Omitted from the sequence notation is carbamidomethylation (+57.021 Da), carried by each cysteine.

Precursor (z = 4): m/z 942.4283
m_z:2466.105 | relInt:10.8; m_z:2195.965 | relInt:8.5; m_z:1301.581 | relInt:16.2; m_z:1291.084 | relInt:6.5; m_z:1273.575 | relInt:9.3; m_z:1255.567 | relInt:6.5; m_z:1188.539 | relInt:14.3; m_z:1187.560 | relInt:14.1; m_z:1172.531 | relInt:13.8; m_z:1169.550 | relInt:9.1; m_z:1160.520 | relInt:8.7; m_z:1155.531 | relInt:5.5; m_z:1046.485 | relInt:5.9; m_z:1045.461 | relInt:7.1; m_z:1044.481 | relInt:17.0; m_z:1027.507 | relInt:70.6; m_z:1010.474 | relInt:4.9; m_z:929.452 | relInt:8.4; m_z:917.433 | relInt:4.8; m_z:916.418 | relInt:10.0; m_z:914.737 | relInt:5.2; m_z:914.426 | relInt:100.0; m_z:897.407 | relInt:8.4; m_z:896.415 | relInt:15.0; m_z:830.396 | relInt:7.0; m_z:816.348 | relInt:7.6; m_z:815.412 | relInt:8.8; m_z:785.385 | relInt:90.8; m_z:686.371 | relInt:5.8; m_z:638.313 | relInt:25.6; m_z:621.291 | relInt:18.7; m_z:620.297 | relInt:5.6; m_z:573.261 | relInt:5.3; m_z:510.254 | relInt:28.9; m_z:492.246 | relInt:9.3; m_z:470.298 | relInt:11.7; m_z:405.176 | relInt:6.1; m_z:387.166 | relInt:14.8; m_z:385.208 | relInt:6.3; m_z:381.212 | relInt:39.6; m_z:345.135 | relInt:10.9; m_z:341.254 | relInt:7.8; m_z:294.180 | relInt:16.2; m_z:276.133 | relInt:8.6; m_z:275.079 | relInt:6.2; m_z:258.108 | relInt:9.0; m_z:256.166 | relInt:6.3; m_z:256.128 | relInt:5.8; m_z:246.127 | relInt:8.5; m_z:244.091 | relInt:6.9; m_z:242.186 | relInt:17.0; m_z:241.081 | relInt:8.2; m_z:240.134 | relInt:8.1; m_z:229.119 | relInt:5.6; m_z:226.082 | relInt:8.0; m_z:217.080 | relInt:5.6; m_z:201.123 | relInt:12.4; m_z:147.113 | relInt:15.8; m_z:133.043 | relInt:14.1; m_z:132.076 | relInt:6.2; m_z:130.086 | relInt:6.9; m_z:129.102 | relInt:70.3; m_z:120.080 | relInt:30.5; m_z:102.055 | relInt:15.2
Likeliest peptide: LKVESEENDQTFSEKPASSTEENCLEFQESFK
Reliability: 99%
Close rivals: none
Molecular formula: C160H244N40O63S
Precursor error: +0.0 ppm
Bond coverage: 20 of 31
Neutral mass: 3765.684 Da
Residues whose order the peaks leave open: L1-K2, S5-E6, F12-P16, A17-S18, S19-E22, N23-C24
Peak labels:
* 102.055 = imm. E
* 120.080 = imm. F
* 129.102 = y(1)-H2O
* 130.086 = y(1)-NH3
* 133.043 = imm. C(cam)
* 147.113 = y(1)
* 201.123 = VE-CO internal
* 217.080 = ES internal
* 226.082 = EN-H2O internal
* 229.119 = VE internal
* 242.186 = b(2)
* 244.091 = EN internal
* 256.128 = PAS internal
* 258.108 = QE internal
* 275.079 = NC internal
* 276.133 = FQ internal
* 294.180 = y(2)
* 341.254 = b(3)
* 381.212 = y(3)
* 387.166 = EFQ-H2O internal
* 405.176 = EFQ internal
* 470.298 = b(4)
* 492.246 = y(4)-H2O
* 510.254 = y(4)
* 620.297 = y(5)-H2O
* 621.291 = b(16)+++
* 638.313 = y(5)
* 686.371 = b(6)
* 785.385 = y(6)
* 815.412 = b(7)
* 896.415 = y(7)-H2O
* 914.426 = y(7)
* 929.452 = b(8)
* 1010.474 = b(18)++
* 1027.507 = y(8)
* 1044.481 = b(9)
* 1160.520 = b(21)-NH3++
* 1172.531 = b(10)
* 1255.567 = b(11)-H2O
* 1273.575 = b(11)
* 1301.581 = y(10)
* 2466.105 = b(22)

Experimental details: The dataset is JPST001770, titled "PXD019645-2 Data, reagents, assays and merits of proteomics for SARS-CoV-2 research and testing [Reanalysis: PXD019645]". Proteins were subjected to digestion with trypsin. MS instrument: Orbitrap Fusion Lumos.